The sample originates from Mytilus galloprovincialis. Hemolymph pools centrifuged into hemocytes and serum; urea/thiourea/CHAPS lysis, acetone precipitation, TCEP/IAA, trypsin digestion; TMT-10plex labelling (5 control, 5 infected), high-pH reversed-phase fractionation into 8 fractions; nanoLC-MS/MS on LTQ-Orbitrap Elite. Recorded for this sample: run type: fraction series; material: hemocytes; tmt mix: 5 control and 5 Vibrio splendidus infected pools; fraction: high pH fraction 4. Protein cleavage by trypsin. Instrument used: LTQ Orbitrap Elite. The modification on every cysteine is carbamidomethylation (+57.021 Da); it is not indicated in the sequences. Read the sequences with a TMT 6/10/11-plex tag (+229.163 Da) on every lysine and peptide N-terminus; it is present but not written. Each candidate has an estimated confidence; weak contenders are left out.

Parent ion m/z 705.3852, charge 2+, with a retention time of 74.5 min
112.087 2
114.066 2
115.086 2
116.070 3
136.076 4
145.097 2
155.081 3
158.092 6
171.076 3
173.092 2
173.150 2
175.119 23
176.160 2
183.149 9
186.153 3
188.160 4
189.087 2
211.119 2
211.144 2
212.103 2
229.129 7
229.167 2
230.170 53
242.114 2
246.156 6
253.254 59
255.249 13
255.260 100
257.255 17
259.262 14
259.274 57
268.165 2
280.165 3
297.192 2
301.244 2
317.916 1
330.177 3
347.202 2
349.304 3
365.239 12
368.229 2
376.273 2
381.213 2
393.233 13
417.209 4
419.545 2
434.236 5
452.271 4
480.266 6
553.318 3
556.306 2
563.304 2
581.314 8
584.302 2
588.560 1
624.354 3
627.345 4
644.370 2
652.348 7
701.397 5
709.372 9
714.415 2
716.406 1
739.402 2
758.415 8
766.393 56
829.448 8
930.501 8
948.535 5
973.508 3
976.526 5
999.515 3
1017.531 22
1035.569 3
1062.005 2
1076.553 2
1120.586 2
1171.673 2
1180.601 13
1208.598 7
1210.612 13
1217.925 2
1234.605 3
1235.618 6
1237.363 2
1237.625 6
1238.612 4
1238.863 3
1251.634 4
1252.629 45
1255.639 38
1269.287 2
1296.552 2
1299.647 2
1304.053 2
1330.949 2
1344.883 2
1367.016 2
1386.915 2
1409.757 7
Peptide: YSTAGGPLSTAR (prob. 0.99)
Formula: C58[13C]4H101N16[15N]O20
Theoretical neutral mass: 1408.7513 Da
Explained intensity: 39%
Bonds covered: 10 of 11
Neutral mass: 1408.756 Da
Peak labels: 112.087 -> imm R-NH3, 136.076 -> imm Y, 158.092 -> y1-NH3+, 175.119 -> y1+, 212.103 -> int. GGP, 229.129 -> y2-NH3+, 230.170 -> tag ion, 246.156 -> y2+, 268.165 -> int. GPL, 330.177 -> y3-NH3+, 347.202 -> y3+, 365.239 -> a1+, 393.233 -> b1+, 417.209 -> y4-NH3+, 434.236 -> y4+, 452.271 -> a2+, 480.266 -> b2+, 553.318 -> a3+, 563.304 -> b3-H2O+, 581.314 -> b3+, 624.354 -> a4+, 627.345 -> y6-NH3+, 644.370 -> y6+, 652.348 -> b4+, 701.397 -> y7+, 709.372 -> b5+, 758.415 -> y8+, 766.393 -> b6+, 829.448 -> y9+, 930.501 -> y10+, 948.535 -> a8+, 976.526 -> b8+, 999.515 -> y11-H2O+, 1017.531 -> y11+, 1409.757 -> precursor+